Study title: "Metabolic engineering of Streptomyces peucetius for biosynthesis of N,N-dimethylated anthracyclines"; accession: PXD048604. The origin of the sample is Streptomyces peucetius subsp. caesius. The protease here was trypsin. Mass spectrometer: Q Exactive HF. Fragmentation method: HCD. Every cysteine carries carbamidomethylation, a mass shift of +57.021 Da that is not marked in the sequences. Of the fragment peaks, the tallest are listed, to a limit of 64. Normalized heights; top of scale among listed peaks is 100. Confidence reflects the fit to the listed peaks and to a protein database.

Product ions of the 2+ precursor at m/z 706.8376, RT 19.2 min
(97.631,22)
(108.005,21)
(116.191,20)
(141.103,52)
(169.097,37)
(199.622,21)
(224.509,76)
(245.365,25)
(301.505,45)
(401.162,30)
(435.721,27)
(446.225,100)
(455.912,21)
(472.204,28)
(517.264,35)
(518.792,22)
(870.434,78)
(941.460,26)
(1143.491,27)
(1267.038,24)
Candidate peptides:
* APTSDAPNAAAPSDK (0.90)
Elemental formula: C58H93N17O24 | Calculated monoisotopic mass: 1411.6579 Da | Error: +1.9 ppm | Bonds covered: 5 of 14 | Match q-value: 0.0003 | Residues whose order the peaks leave open: A1-P2, T3-D5, P7-A10, P12-K15
Fragment assignments: a2 (141.103), b2 (169.097), y9 2+ (435.721), y4 (446.225), b5 (472.204), y5 (517.264), y9 (870.434), y10 (941.460)